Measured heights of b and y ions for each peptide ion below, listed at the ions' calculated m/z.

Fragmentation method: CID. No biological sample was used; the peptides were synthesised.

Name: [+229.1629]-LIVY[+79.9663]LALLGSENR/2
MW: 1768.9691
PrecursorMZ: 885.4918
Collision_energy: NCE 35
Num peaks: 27
289.1619 9 y2
338.1747 2 y6++
343.2543 53 b1
418.2045 4 y3
430.2352 3 y8++
456.3383 54 b2
505.2365 29 y4
555.4067 45 b3
562.2579 66 y5
608.2921 5 y10++
657.8263 13 y11++
675.3420 58 y6
714.3683 24 y12++
788.4261 43 y7
798.4364 21 b4
859.4632 68 y8
911.5204 48 b5
972.5472 19 y9
982.5576 70 b6
1095.6416 100 b7
1208.7257 51 b8
1215.5769 21 y10
1265.7472 12 b9
1314.6454 53 y11
1427.7294 51 y12
1481.8218 7 b11
1595.8647 22 b12

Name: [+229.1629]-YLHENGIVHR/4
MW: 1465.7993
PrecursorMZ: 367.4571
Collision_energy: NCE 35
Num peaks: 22
156.5926 6 y2++
175.1190 9 y1
206.1268 9 y3++
262.6688 1 y4++
291.1795 2 y5++
312.1779 34 y2
321.1703 4 y8+++
322.1919 12 b3++
348.2010 4 y6++
358.8650 13 y9+++
386.7132 6 b4++
393.2336 4 b1
411.2463 37 y3
412.7223 14 y7++
431.5698 2 b9+++
443.7346 10 b5++
472.2454 100 b6++
481.2518 5 y8++
506.3176 16 b2
528.7874 34 b7++
578.3217 5 b8++
643.3765 2 b3

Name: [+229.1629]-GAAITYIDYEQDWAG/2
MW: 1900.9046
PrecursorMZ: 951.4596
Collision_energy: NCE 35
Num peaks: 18
358.2288 5 b2
429.2659 8 b3
542.3500 31 b4
576.2413 5 y5
643.3976 13 b5
705.2839 8 y6
806.4610 26 b6
868.3472 8 y7
919.5450 100 b7
983.3741 10 y8
1034.5720 15 b8
1096.4581 10 y9
1197.6353 31 b9
1259.5215 5 y10
1326.6779 18 b10
1360.5692 8 y11
1454.7365 8 b11
1569.7634 26 b12

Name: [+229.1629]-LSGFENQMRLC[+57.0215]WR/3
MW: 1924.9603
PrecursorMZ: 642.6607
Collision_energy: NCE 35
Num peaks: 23
343.2543 15 b1
361.1983 9 y2
395.7107 2 y5++
430.2863 14 b2
461.2309 5 y6++
487.3078 25 b3
521.2289 21 y3
525.2602 5 y7++
582.2817 100 y8++
634.3762 59 b4
646.8030 11 y9++
703.3766 11 b10++
720.3372 6 y10++
748.8479 23 y11++
763.4188 79 b5
783.3919 69 b11++
790.4141 2 y5
792.3640 80 y12++
876.4316 53 b12++
877.4617 43 b6
921.4546 1 y6
1005.5203 9 b7
1136.5608 3 b8

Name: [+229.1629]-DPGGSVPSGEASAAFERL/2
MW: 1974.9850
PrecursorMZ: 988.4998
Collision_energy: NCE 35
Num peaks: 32
288.2030 1 y2
345.1971 48 b1
442.2499 2 b2
499.2714 3 b3
556.2928 6 b4
564.3140 3 y4
617.8068 3 y12++
635.3511 3 y5
643.3249 27 b5
706.3882 4 y6
742.3933 36 b6
793.4203 5 y7
816.4048 14 y17++
839.4460 2 b7
864.4574 23 y8
922.9525 23 b17++
926.4781 3 b8
1050.5215 6 y10
1112.5421 13 b10
1137.5535 4 y11
1183.5792 4 b11
1234.6062 94 y12
1270.6113 2 b12
1333.6747 9 y13
1341.6484 4 b13
1412.6855 5 b14
1420.7067 5 y14
1477.7281 4 y15
1534.7496 3 y16
1559.7539 2 b15
1631.8024 100 y17
1688.7965 4 b16

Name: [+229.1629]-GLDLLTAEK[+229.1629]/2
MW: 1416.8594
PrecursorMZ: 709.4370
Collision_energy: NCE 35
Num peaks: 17
287.1917 7 b1
376.2757 47 y1
400.2757 7 b2
505.3183 12 y2
509.8027 1 y7++
515.3027 100 b3
576.3555 29 y3
628.3867 28 b4
677.4031 52 y4
741.4708 24 b5
790.4872 24 y5
842.5185 11 b6
903.5712 72 y6
913.5556 8 b7
1018.5982 10 y7
1042.5981 28 b8
1131.6823 4 y8